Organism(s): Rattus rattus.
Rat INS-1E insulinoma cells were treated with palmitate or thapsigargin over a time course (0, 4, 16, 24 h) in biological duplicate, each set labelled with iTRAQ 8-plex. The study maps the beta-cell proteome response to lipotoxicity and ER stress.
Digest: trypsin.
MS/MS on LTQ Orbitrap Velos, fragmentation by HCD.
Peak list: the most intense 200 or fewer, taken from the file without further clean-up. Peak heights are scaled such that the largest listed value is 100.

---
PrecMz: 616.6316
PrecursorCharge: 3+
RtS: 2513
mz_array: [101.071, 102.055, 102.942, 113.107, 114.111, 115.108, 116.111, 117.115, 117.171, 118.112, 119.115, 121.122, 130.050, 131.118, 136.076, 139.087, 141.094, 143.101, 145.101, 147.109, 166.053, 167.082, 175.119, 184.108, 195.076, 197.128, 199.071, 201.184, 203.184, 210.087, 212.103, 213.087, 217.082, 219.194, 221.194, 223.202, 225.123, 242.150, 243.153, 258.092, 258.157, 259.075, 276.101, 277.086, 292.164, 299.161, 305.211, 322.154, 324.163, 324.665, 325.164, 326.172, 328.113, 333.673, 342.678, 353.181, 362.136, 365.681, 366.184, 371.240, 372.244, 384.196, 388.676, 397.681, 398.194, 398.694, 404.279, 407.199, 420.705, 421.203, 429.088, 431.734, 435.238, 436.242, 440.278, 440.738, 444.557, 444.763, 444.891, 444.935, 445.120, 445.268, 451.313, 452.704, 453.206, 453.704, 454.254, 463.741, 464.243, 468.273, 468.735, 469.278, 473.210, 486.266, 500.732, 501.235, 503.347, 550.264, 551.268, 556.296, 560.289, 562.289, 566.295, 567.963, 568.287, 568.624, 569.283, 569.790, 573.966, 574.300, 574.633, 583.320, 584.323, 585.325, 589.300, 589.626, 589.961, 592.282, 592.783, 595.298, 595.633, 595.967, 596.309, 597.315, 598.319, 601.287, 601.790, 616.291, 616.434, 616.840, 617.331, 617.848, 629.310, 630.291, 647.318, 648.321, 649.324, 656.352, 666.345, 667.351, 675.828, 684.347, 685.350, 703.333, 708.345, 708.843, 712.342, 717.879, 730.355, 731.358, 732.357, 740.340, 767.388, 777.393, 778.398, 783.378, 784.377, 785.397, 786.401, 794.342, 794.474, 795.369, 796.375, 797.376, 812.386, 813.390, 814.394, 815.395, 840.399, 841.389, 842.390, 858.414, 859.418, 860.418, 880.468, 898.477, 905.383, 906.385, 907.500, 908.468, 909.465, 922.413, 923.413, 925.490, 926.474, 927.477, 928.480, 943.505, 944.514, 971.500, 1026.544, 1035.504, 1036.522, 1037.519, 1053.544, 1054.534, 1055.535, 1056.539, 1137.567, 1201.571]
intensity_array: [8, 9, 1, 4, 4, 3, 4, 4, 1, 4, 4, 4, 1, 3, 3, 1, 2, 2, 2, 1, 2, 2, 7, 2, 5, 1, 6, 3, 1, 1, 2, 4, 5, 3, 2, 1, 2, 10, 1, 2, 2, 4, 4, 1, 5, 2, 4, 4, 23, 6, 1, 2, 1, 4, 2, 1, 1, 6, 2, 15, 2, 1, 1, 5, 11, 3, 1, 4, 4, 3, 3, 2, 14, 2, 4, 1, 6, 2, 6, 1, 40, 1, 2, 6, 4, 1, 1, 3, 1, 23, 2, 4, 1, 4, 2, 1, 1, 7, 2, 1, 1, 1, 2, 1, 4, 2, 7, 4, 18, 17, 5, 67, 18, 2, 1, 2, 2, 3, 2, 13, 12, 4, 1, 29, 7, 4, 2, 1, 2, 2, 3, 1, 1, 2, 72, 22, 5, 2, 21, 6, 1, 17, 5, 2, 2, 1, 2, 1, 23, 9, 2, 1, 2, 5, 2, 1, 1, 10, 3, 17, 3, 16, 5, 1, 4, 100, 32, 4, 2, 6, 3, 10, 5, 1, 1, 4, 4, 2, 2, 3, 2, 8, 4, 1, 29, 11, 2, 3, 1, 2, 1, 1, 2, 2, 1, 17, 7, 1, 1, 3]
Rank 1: (+304.21)-YESELQM(+15.99)PDIM(+15.99)R [99%]
PTMs: an iTRAQ 8-plex tag on the N-terminus, oxidation on M7 and oxidation on M11
Error: -1.0 ppm
Explained intensity: 72%
Bonds covered: 11 of 11
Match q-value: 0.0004
Source protein: N-alpha-acetyltransferase 30 (Naa30, D3ZWS6)
Protein positions: 229-240
Observed mass: 1846.873 Da
Order taken from the database: none
Assigned peaks:
813.390: b4
647.318: y5
583.320: y5-CH4SO
814.394: b4+i
926.474: b5
597.315: b2
730.355: y6-CH4SO
324.163: y5^2
468.273: b1
648.321: y5+i
666.345: b3-H2O
584.323: y5-CH4SO+i
684.347: b3
1054.534: b6
371.240: y3-CH4SO
435.238: y3
595.298: precursor-CH4SO^3
595.633: precursor-CH4SO^3+i
927.477: b5+i
785.397: a4
242.150: LQ internal
858.414: y7-CH4SO
102.055: imm. E
731.358: y6-CH4SO+i
101.071: imm. Q
922.413: y7
175.119: y1
550.264: y4
598.319: b2+i
1055.535: b6+i
199.071: ES-H2O internal
324.665: y5^2+i
365.681: y6-CH4SO^2
667.351: b3-H2O+i
452.704: y7-H2O^2
292.164: y5-CH4SO^2
397.681: y6^2
649.324: y5+2i
217.082: ES internal
685.350: b3+i
859.418: y7-CH4SO+i
595.967: precursor-CH4SO^3+2i
815.395: b4+2i
898.477: a5
276.101: QM(+15.99) internal
121.122: reporter ion
469.278: b1+i
118.112: reporter ion
305.211: whole tag
486.266: y4-CH4SO
117.115: reporter ion
440.278: a1
119.115: reporter ion
322.154: y2
113.107: reporter ion
213.087: PD internal
114.111: reporter ion
923.413: y7+i
116.111: reporter ion
453.206: y7-H2O^2+i
905.383: y7-NH3
115.108: reporter ion
786.401: a4+i
908.468: b5-H2O
136.076: imm. Y
1201.571: b7
732.357: y6-CH4SO+2i
258.157: y2-CH4SO
1036.522: b6-H2O
372.244: y3-CH4SO+i
436.242: y3+i
585.325: y5-CH4SO+2i
971.500: y8-CH4SO
656.352: a3
366.184: y6-CH4SO^2+i
928.480: b5+2i
630.291: y5-NH3
551.268: y4+i
906.385: y7-NH3+i
1037.519: b6-H2O+i
326.172: PDI internal
909.465: b5-H2O+i
243.153: LQ internal+i
1056.539: b6+2i
1026.544: a6
596.309: precursor-CH4SO^3+3i
325.164: y5^2+2i
1137.567: b7-CH4SO
388.676: y6-H2O^2
629.310: y5-H2O
453.704: y7-H2O^2+2i
473.210: M(+15.99)PDI internal
860.418: y7-CH4SO+2i
1035.504: y8